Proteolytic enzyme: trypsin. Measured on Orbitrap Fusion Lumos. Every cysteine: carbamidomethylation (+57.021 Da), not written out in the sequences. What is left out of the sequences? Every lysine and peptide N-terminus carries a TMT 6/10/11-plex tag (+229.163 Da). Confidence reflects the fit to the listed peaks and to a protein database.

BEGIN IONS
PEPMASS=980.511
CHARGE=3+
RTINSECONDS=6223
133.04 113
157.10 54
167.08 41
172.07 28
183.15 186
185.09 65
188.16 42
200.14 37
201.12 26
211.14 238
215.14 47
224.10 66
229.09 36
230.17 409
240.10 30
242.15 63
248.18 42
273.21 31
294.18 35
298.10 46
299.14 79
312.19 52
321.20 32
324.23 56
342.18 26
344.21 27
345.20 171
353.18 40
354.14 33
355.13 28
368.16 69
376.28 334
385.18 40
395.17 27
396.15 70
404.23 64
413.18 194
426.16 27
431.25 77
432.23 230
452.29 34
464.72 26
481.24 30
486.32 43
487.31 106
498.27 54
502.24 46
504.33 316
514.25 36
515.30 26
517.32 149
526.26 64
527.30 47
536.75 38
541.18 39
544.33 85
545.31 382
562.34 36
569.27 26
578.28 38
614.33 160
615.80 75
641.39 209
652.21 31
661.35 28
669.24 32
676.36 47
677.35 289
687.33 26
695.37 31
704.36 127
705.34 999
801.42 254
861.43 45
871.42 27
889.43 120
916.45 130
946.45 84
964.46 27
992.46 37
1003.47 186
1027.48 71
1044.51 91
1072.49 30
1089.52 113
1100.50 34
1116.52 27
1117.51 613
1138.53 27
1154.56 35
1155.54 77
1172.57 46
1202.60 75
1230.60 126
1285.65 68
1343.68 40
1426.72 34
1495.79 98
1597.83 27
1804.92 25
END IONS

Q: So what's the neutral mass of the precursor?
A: Subtract 1.00728 from the m/z and multiply the result by 3: 2938.511 Da.

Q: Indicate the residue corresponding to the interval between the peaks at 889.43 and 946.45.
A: Between the peaks lies a gap of 57.02, matching glycine (G), for which the residue mass is 57.02.

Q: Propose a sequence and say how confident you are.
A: N[Deamidated]SLCPSGGNILTPLLQQDCHQK
Confidence: 0.98

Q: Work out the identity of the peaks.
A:
* 133.04 = immonium C(cam)
* 157.10 = internal PS-CO
* 167.08 = internal PS-H2O
* 172.07 = internal GN
* 183.15 = internal PL-CO
* 185.09 = internal PS
* 201.12 = internal SL
* 211.14 = internal PL
* 215.14 = internal LT
* 229.09 = internal GGN
* 230.17 = whole tag
* 242.15 = internal LQ
* 294.18 = internal LTP-H2O
* 298.10 = internal CH
* 299.14 = internal PSGG
* 312.19 = internal LTP
* 321.20 = y3²⁺
* 324.23 = internal PLL
* 342.18 = internal GGNI
* 345.20 = b1
* 376.28 = y1
* 404.23 = a2
* 413.18 = internal PSGGN
* 426.16 = internal CHQ
* 432.23 = b2
* 452.29 = internal PLLQ
* 486.32 = y2-H2O
* 487.31 = y2-NH3
* 504.33 = y2
* 514.25 = y6-NH3²⁺
* 517.32 = a3
* 526.26 = internal PSGGNI
* 527.30 = b3-H2O
* 541.18 = internal QDCH
* 545.31 = b3
* 578.28 = y7-NH3²⁺
* 641.39 = y3
* 677.35 = a4
* 687.33 = b4-H2O
* 695.37 = internal PLLQQD
* 705.34 = b4
* 801.42 = y4
* 861.43 = a6
* 871.42 = b6-H2O
* 889.43 = b6
* 916.45 = y5
* 946.45 = b7
* 1003.47 = b8
* 1027.48 = y6-NH3
* 1044.51 = y6
* 1089.52 = a9
* 1100.50 = b9-NH3
* 1117.51 = b9
* 1154.56 = y7-H2O
* 1155.54 = y7-NH3
* 1172.57 = y7
* 1202.60 = a10
* 1230.60 = b10
* 1285.65 = y8
* 1343.68 = b11
* 1426.72 = b12-H2O
* 1495.79 = y10

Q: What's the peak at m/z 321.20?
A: m/z 321.20: y3²⁺, the last 3 residues (HQK), charge 2+.

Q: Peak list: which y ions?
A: y1, y2, y3, y4, y5, y6, y7, y8 and y10.

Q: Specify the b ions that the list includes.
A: b1, b2, b3, b4, b6, b7, b8, b9, b10 and b11.